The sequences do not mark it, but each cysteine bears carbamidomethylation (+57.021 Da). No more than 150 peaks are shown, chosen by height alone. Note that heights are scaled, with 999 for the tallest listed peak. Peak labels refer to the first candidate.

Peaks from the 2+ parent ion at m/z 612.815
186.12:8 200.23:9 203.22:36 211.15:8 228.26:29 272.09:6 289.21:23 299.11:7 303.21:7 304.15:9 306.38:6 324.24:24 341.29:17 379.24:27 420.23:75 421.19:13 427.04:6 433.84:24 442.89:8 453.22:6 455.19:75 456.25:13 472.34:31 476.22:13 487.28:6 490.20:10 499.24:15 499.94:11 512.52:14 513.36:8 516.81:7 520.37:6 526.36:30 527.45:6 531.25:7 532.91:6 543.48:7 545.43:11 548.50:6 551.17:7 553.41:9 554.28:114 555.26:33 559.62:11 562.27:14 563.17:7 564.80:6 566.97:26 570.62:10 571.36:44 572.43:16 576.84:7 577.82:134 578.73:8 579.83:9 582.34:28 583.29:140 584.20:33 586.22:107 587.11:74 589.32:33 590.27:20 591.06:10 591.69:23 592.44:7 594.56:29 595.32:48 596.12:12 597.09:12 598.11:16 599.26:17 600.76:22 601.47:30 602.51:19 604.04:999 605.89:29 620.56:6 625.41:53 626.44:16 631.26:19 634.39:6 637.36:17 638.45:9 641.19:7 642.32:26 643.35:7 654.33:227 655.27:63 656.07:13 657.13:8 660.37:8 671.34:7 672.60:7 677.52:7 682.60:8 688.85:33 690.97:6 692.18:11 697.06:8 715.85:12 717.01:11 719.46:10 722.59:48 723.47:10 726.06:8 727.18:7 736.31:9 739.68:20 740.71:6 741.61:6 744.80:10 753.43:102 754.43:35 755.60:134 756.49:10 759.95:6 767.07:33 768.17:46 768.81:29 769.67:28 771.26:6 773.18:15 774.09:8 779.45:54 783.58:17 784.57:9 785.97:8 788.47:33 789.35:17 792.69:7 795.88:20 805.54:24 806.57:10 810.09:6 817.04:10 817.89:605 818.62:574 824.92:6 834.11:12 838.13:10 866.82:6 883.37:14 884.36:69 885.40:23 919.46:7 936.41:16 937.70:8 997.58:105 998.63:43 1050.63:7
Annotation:
289.21 y2 +NR
420.23 y3 +M
583.29 y4 +Y
654.33 y5 +A
753.43 y6 +V
884.36 y7 +M
997.58 y8 +L
228.26 b2 +QV
472.34 b4 +LM
571.36 b5 +V
642.32 b6 +A
805.54 b7 +Y
324.24 b3-NH3
455.19 b4-NH3
554.28 b5-NH3
625.41 b6-NH3
788.47 b7-NH3
604.04 precursor-H2O^2
421.19 y3 M+1
456.25 b4-NH3 M+1
555.26 b5-NH3 M+1
572.43 b5 M+1
584.20 y4 M+1
626.44 b6-NH3 M+1
643.35 b6 M+1
655.27 y5 M+1
754.43 y6 M+1
789.35 b7-NH3 M+1
806.57 b7 M+1
885.40 y7 M+1
998.63 y8 M+1
First choice: QVLMVAYMNR (near certain, 99%)
Elemental formula: C53H89N15O14S2
Share of listed intensity explained: 44%
Backbone bonds with an ion: 7 of 9
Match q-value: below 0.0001
Residues the ladder does not order: Q1-V2, N9-R10

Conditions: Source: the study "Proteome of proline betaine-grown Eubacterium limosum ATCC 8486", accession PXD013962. Origin (species): Eubacterium limosum. The sample: strain: ATCC 8486; material: cells; medium: defined medium with 50 mM proline betaine; treatment: growth substrate proline betaine. Digested with trypsin. Measurements were performed with Orbitrap Fusion as the instrument. Low-resolution MS/MS; allow 0.5 m/z on fragment masses.